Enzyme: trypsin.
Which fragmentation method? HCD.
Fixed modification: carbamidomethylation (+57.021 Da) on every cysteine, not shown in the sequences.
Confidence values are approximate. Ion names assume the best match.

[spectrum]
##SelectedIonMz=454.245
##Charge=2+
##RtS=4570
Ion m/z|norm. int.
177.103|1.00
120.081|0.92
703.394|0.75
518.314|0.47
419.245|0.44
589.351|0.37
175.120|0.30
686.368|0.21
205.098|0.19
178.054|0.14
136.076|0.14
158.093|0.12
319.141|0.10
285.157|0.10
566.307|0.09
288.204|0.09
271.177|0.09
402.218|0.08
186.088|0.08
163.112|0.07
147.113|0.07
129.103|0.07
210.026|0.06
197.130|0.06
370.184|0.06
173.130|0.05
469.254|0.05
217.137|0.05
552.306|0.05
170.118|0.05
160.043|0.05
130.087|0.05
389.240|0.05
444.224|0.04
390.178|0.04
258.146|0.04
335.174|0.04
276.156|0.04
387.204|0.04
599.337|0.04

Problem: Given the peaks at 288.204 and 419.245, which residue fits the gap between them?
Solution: For a gap of 131.041, the match is methionine (M), with residue mass 131.040.

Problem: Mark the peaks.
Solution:
120.081 → immonium F
158.093 → y1-NH3
175.120 → y1
177.103 → a2
186.088 → internal NA
205.098 → b2
271.177 → y2-NH3
285.157 → internal NAV
288.204 → y2
319.141 → b3
390.178 → b4
402.218 → y3-NH3
419.245 → y3
518.314 → y4
589.351 → y5
686.368 → y6-NH3
703.394 → y6

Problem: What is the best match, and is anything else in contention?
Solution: GFNAVMIR (99%)

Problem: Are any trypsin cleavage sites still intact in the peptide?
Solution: No.

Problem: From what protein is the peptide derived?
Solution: Mitochondrial carnitine/acylcarnitine carrier protein (SLC25A20, O43772), residues 268 to 275.